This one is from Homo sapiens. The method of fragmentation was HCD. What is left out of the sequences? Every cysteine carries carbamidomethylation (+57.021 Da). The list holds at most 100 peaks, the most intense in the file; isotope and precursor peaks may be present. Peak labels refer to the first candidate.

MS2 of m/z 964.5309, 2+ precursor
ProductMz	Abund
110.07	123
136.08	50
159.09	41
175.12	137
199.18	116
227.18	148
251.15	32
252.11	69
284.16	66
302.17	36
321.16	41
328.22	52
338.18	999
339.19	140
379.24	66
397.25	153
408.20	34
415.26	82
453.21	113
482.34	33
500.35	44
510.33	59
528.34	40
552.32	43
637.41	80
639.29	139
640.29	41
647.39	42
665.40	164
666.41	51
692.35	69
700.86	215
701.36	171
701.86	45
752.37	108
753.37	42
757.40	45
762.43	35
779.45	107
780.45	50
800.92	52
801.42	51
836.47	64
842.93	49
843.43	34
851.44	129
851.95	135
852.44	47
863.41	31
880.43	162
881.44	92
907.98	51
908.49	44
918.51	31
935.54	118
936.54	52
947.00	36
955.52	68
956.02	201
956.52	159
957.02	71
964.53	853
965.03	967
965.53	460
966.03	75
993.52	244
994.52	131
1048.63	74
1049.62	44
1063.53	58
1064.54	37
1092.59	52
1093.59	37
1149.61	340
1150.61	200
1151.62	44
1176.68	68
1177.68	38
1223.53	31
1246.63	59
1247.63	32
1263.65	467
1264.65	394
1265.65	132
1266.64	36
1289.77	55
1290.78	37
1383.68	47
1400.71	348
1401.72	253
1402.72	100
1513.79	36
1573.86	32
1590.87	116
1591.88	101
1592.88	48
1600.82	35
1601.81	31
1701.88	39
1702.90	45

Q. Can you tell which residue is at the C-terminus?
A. The residue is arginine (R).

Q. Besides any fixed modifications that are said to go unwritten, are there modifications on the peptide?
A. No reportable modification.

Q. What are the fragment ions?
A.
175.12  y1
338.18  y2
453.21  y3
639.29  y4
752.37  y5
880.43  y6
993.52  y7
1092.59  y8
1149.61  y9
1263.65  y10
1400.71  y11
700.86  y11²⁺
1513.79  y12
757.40  y12²⁺
1600.82  y13
800.92  y13²⁺
1701.88  y14
851.44  y14²⁺
907.98  y15²⁺
227.18  b2
328.22  b3
415.26  b4
528.34  b5
665.40  b6
779.45  b7
836.47  b8
935.54  b9
1048.63  b10
1176.68  b11
1289.77  b12
1590.87  b14
321.16  y2-NH3
863.41  y6-NH3
1246.63  y10-NH3
1383.68  y11-NH3
692.35  y11-NH3²⁺
842.93  y14-NH3²⁺
397.25  b4-H2O
510.33  b5-H2O
647.39  b6-H2O
918.51  b9-NH3
199.18  a2
500.35  a5
637.41  a6
955.52  precursor-H2O²⁺
956.02  precursor-NH3²⁺
964.53  precursor²⁺
251.15  LH internal
252.11  HN internal
284.16  LTS-H2O internal
302.17  LTS internal
408.20  HNGV internal
110.07  Imm-H
136.08  Imm-Y
159.09  Imm-W
339.19  y2+i
640.29  y4+i
666.41  b6+i
701.36  y11²⁺+i
701.86  y11²⁺+2i
753.37  y5+i
780.45  b7+i
801.42  y13²⁺+i
843.43  y14-NH3²⁺+i
851.95  y14²⁺+i
852.44  y14²⁺+2i
881.44  y6+i
908.49  y15²⁺+i
936.54  b9+i
956.52  precursor-NH3²⁺+i
957.02  precursor-NH3²⁺+2i
965.03  precursor²⁺+i
965.53  precursor²⁺+2i
966.03  precursor²⁺+3i
994.52  y7+i
1150.61  y9+i
1151.62  y9+2i
1177.68  b11+i
1247.63  y10-NH3+i
1264.65  y10+i
1265.65  y10+2i
1290.78  b12+i
1401.72  y11+i
1402.72  y11+2i
1591.88  b14+i
1592.88  b14+2i
1702.90  y14+i

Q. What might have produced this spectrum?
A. ILTSLHNGVIQLWDYR, 99%